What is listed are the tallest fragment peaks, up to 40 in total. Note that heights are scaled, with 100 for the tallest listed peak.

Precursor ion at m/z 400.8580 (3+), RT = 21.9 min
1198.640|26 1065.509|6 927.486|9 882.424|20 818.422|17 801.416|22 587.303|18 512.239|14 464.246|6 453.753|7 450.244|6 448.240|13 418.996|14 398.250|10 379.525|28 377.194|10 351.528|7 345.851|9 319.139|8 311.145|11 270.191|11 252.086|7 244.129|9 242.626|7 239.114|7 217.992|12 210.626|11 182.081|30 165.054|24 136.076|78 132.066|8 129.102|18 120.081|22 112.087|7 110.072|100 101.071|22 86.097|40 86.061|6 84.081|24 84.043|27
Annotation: E-H2O immonium at 84.04 | L/I immonium at 86.10 | Q immonium at 101.07 | H immonium at 110.07 | R-NH3 immonium at 112.09 | Y immonium at 136.08 | y1 at 182.08 | y2 at 319.14 | b6 2+ at 377.19 | p-CH4SO 3+ at 379.53 | b4-CH4SO at 448.24 | b4 at 512.24 | b7-CH4SO at 818.42 | b7 at 882.42
Possible sequences: {"AM[Oxidation]RHIQEHY": "99%"}
Modifications: oxidation on M2
Monoisotopic mass: 1199.5506 Da
Explained intensity: 56%
Backbone bonds with an ion: 4 of 8
From protein: Galactokinase (GALK1, P51570)
Position in protein: 364-372
Protein's organism: Homo sapiens
Measured neutral mass: 1199.552 Da
Stretches of unproven order: A1-H4, I5-Q6

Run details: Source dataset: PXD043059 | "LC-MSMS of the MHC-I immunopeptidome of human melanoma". The sample was prepared from Homo sapiens. Sample details: extract: MHC class I immunoprecipitated peptides. Proteolytic digestion was not part of the sample preparation. The data come from orbitrap.